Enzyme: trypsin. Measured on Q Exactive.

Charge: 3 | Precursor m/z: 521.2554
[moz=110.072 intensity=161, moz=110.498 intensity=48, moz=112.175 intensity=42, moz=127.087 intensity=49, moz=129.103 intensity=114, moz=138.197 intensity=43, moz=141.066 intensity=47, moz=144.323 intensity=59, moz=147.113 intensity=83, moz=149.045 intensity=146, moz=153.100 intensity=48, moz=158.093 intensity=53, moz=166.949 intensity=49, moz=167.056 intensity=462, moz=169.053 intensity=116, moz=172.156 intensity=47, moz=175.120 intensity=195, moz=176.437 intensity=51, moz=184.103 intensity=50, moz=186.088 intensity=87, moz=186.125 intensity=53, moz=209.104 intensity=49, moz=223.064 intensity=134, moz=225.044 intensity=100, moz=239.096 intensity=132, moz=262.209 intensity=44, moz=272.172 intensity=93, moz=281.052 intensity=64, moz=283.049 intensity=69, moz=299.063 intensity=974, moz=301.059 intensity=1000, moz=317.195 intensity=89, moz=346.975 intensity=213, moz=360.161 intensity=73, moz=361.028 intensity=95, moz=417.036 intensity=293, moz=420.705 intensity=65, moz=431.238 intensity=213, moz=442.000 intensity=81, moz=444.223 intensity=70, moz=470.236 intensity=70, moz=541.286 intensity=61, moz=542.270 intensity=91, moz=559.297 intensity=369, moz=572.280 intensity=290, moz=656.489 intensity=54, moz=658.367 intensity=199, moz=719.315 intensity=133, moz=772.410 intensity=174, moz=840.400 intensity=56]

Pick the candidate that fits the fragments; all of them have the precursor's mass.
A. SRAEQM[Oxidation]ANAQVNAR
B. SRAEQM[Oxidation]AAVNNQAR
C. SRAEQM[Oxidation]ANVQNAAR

SRAEQM[Oxidation]ANVQNAAR, labeled C. Matches (b and y ions) = 8 for A, 7 for B and 11 for C.

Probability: 98%
Fragment ions:
158.093  b3^2
175.120  y1
317.195  y3
360.161  b6^2
431.238  y4
444.223  b4
542.270  y5-NH3
559.297  y5
572.280  b5
658.367  y6
719.315  b6
772.410  y7
840.400  b8-CH4SO